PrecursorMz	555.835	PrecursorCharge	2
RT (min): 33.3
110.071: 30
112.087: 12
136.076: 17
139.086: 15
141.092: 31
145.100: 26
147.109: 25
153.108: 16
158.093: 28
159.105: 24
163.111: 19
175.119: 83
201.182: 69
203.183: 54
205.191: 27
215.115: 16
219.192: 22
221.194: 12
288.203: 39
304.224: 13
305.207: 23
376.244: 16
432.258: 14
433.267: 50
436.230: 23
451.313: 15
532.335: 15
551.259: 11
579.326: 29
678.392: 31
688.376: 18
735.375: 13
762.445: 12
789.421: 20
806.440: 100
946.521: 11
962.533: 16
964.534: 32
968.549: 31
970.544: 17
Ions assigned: 175.119 (y1), 432.258 (y4), 579.326 (y5), 678.392 (y6), 433.267 (b1), 532.335 (b2), 158.093 (y1-NH3), 215.115 (y2-NH3), 762.445 (b4-H2O), 112.087 (imm. R-NH3)
Plausible peptides:
- (+304.21)-QVFTVGR | 0.90
Modified residues: an iTRAQ 8-plex tag on the N-terminus; Explained intensity: 27%; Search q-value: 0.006; Taxon: Capra hircus; Neutral mass: 1109.655 Da; Order taken from the database: T4-G6

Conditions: This one is from Capra hircus. Sample details: strain: Anhui white goat; material: ovary; itraq mix: prepubertal and pubertal ovaries. The proteins were cleaved with trypsin. Mass spectrometer used: Q Exactive HF.